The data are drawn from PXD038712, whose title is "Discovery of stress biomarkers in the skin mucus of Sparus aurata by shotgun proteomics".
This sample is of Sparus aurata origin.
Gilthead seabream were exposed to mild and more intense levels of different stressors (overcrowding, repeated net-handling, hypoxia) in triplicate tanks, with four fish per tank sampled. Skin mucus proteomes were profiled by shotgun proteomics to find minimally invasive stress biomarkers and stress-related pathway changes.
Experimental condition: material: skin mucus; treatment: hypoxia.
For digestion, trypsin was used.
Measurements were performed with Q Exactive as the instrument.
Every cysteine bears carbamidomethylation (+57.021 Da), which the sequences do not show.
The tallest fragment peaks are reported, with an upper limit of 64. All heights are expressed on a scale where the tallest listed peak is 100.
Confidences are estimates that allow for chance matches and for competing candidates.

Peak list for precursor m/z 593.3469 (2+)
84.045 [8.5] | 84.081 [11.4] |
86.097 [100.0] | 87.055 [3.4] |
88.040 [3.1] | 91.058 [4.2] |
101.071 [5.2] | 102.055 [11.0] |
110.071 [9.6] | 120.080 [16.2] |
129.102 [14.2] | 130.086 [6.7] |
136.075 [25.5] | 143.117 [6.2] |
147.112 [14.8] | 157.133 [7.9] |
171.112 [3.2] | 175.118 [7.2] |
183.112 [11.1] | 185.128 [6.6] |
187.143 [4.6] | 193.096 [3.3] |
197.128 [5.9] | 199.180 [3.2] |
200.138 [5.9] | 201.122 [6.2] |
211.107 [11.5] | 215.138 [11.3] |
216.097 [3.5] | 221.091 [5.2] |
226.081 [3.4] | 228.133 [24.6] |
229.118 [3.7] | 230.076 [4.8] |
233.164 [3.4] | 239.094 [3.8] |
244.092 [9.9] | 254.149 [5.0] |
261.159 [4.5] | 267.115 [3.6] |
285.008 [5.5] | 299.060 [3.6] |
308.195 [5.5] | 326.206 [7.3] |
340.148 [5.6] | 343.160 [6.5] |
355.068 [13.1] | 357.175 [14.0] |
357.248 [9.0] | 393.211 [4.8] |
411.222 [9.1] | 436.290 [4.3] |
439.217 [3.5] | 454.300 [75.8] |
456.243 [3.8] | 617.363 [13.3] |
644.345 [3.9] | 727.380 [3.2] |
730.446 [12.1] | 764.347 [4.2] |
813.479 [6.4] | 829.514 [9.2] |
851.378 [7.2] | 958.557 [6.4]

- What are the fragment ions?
  84.05 is imm E-H2O | 84.08 is imm K-NH3 | 86.10 is imm L/I | 87.06 is imm N | 102.06 is imm E | 129.10 is y1-H2O | 130.09 is y1-NH3 | 136.08 is imm Y | 147.11 is y1 | 200.14 is a2 | 201.12 is internal EV-CO | 211.11 is b2-NH3 | 216.10 is internal NE-CO | 226.08 is internal NE-H2O | 228.13 is b2 | 229.12 is internal EV | 244.09 is internal NE | 308.20 is internal PPL | 340.15 is b3-NH3 | 343.16 is internal NEV | 357.18 is b3 | 357.25 is y3 | 436.29 is y4-H2O | 439.22 is b4-NH3 | 454.30 is y4 | 456.24 is b4 | 617.36 is y5 | 730.45 is y6 | 829.51 is y7 | 958.56 is y8

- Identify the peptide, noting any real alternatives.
  LNEVLYPPLK
P(correct): 0.99

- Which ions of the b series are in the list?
  b2, b3 and b4.

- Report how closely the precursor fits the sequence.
  Taking 593.3475 as the calculated m/z, the error equals -1.1 ppm.